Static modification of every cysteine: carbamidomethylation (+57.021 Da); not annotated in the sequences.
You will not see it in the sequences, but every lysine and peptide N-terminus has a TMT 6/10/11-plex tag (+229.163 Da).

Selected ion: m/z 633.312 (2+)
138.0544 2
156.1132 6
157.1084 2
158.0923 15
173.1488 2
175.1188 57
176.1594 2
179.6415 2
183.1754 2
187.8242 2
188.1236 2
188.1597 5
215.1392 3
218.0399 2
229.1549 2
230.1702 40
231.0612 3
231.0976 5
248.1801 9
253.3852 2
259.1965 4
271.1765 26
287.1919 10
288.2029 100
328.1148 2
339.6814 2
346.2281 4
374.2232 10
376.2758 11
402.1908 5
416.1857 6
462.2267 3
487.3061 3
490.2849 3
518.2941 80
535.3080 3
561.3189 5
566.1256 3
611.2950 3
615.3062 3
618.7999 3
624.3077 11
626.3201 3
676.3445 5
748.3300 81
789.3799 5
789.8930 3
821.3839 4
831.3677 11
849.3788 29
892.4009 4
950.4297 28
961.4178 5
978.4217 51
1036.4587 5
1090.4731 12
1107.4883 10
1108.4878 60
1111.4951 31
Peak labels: y1 +R 175.1188; y2 +L 288.2029; y4 +TE 518.2941; y8 892.4009; b1 +G 287.1919; b2 +S 374.2232; b6 748.3300; b7 +T 849.3788; b8 +E 978.4217; y1-H2O 157.1084; y1-NH3 158.0923; y2-NH3 271.1765; y5-H2O 615.3062; y9-H2O 961.4178; b7-H2O 831.3677; a1 259.1965; a2 346.2281; a7 821.3839; a8 950.4297; parent-H2O^2 624.3077; int(DD) 231.0612; int(TE) 231.0976; cleaved tag 230.1702
Best match: GSGSDDTELR
Reliability: firm, 98%
Elemental formula: C47[13C]4H85N14[15N]O22
Bonds covered: 6 of 9
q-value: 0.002
Source protein: Protein CASP (CUX1, Q13948)

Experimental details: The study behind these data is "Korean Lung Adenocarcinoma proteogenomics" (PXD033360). In terms of species, the sample is from Homo sapiens. Experimental condition: material: lung tissue; clinical group: never-smoker lung adenocarcinoma without EGFR or ALK alteration; extract: tryptic peptides, high-pH reversed-phase fraction, global proteome; fraction: 21. The protein sample was treated with trypsin for digestion. For these measurements the instrument was Q Exactive and fragmentation was done by HCD.